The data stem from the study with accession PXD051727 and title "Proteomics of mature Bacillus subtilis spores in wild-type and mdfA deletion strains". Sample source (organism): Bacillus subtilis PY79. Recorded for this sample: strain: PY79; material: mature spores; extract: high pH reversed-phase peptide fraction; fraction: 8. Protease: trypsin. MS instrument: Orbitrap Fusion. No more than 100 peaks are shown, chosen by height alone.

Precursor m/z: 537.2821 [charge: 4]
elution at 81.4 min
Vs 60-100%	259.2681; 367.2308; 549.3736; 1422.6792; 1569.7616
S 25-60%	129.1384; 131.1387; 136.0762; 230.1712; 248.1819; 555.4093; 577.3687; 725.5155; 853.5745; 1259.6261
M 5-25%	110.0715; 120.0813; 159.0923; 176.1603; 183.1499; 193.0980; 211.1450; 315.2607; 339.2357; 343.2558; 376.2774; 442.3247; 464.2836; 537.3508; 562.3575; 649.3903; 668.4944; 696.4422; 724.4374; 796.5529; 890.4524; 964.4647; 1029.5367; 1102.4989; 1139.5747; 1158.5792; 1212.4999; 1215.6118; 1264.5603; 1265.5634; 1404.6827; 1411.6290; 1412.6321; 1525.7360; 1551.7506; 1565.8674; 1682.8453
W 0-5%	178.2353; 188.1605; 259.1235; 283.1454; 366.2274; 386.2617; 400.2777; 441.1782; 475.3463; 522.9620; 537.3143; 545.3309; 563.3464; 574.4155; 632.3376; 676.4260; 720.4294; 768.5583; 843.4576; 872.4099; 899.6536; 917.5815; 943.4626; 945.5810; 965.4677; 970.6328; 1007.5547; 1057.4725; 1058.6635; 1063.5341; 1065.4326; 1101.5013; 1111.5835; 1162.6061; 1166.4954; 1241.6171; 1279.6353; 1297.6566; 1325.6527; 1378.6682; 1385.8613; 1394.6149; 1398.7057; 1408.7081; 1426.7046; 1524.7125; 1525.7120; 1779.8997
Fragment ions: 110.0715 (immonium H), 120.0813 (immonium F), 129.1384 (reporter ion), 131.1387 (reporter ion), 136.0762 (immonium Y), 159.0923 (immonium W), 183.1499 (internal PL-CO), 211.1450 (internal PL), 230.1712 (whole tag), 339.2357 (a1), 367.2308 (b1), 376.2774 (y1), 464.2836 (b2), 545.3309 (y2-NH3), 549.3736 (a3), 562.3575 (y2), 577.3687 (b3), 649.3903 (y3), 696.4422 (a4), 720.4294 (y4), 724.4374 (b4), 890.4524 (y12++), 1007.5547 (y6), 1111.5835 (a7), 1139.5747 (b7), 1158.5792 (y7), 1241.6171 (y8-H2O), 1259.6261 (y8), 1297.6566 (a8), 1325.6527 (b8), 1398.7057 (a9), 1404.6827 (y9-H2O), 1426.7046 (b9), 1551.7506 (y10-H2O), 1569.7616 (y10), 1682.8453 (y11), 1779.8997 (y12)
Sequence: [+229.1629]-HPLFYTEWTASWK[+229.1629] + a sodium ion in place of a proton (+21.982 Da) (site open)
Estimated confidence: 90%